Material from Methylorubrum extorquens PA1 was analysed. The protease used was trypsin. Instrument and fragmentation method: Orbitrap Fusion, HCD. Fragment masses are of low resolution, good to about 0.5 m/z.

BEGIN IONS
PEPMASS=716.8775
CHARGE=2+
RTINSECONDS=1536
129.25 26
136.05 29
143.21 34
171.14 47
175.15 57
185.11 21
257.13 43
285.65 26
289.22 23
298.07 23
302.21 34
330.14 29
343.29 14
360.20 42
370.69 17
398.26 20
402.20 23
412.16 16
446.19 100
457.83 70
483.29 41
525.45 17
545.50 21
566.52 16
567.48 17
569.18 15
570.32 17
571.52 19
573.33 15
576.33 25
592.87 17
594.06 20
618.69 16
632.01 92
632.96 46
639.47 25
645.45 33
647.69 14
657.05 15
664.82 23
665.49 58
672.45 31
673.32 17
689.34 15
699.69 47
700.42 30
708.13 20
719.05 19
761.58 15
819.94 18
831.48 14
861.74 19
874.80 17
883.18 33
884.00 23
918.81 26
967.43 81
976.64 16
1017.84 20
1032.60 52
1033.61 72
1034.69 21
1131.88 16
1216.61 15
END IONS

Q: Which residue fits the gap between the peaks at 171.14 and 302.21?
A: Measured gap 131.07 versus residue mass 131.04: a match to methionine (M).

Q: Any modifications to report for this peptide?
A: Negative.

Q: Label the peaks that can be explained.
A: y3 +AAK = 289.22, y4 +A = 360.20, y7 +ADV = 645.45, y11 = 1032.60, y12^2 +V = 566.52, y13^2 +M = 632.01, b2 +AV = 171.14, b3 +M = 302.21, b6 +VGD = 573.33, y4-NH3 = 343.29, a2 = 143.21, a9 = 831.48, precursor-H2O^2 = 708.13

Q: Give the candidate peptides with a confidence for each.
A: AVMVGDSKADVAAAK
Posterior probability: 99%
Alternatives: n/a

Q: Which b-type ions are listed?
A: b2, b3 and b6.